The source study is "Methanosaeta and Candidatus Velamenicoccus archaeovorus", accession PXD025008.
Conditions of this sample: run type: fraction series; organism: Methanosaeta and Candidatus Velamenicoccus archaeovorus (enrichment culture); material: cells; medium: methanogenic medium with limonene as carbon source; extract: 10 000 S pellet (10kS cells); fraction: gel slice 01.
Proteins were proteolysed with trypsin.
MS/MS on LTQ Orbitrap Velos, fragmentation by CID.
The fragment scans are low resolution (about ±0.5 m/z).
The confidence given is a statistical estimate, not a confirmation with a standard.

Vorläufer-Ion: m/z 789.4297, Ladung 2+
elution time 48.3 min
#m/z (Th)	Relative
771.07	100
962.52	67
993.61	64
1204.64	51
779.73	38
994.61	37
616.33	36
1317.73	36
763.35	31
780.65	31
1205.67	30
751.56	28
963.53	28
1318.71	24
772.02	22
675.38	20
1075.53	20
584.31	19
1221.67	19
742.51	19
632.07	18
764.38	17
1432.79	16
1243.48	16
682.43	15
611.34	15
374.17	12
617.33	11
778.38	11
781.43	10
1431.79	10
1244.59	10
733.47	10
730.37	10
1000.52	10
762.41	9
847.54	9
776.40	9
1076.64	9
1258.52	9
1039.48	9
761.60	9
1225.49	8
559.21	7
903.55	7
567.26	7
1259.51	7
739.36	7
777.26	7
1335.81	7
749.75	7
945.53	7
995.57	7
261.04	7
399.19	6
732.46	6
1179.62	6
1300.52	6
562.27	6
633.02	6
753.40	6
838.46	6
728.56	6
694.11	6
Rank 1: RIEYITADLELNK
Match confidence: firm
Molecular formula: C70H116N18O23
Calculated mass: 1576.8461 Da
Backbone bonds with an ion: 10 of 12
Observed mass: 1576.845 Da
Order taken from the database: R1-E3
Fragment assignments:
- 261.04: y2 +NK
- 374.17: y3 +L
- 616.33: y5 +LE
- 903.55: y8 +TAD
- 1179.62: y10 +YI
- 399.19: b3 +RIE
- 562.27: b4 +Y
- 675.38: b5 +I
- 776.40: b6 +T
- 847.54: b7 +A
- 962.52: b8 +D
- 1075.53: b9 +L
- 1204.64: b10 +E
- 1317.73: b11 +L
- 1431.79: b12 +N
- 945.53: b8-NH3
- 617.33: y5 13C
- 963.53: b8 13C
- 1076.64: b9 13C
- 1205.67: b10 13C
- 1318.71: b11 13C